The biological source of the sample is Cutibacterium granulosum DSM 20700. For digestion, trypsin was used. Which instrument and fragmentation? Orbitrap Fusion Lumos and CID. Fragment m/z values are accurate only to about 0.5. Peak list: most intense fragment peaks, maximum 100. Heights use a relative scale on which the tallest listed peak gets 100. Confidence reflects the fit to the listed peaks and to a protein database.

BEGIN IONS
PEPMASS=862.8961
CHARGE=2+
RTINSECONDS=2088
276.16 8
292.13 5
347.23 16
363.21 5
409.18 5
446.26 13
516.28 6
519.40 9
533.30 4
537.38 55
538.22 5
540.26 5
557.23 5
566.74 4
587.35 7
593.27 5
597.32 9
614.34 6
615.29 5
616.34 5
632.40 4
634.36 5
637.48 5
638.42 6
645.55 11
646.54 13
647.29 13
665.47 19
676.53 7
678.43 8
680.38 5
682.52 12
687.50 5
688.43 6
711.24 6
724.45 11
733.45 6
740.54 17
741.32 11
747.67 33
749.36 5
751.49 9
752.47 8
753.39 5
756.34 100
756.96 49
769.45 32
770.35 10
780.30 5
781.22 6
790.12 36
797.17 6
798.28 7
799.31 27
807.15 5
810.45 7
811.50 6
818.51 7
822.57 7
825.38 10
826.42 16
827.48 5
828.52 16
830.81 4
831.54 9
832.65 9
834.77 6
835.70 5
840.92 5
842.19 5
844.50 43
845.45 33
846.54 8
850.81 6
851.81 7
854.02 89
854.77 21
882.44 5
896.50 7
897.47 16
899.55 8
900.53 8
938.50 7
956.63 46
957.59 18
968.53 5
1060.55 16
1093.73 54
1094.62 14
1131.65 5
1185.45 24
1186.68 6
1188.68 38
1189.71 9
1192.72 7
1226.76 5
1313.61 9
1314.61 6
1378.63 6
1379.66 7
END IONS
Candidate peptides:
  VNPTQC(cam)EAM(ox)TMVATR (confidence 70%)
  VNPTQC(cam)EAMTM(ox)VATR (confidence 25%)
Protein's organism: Cutibacterium granulosum
Neutral mass: 1723.778 Da
Identified fragments, assuming the first:
| m/z | ion |
|---|---|
| 276.16 | y_2 |
| 347.23 | y_3 |
| 446.26 | y_4 |
| 540.26 | b_5 |
| 593.27 | y_10^2+ |
| 678.43 | y_6 |
| 756.34 | y_13^2+ |
| 825.38 | y_7 |
| 854.02 | parent-H2O^2+ |
| 882.44 | b_8-H2O |
| 896.50 | y_8 |
| 1185.45 | y_10 |
| 1313.61 | y_11 |
| 1314.61 | y_11 13C |
| 1378.63 | b_12 |
| 1379.66 | b_12 13C |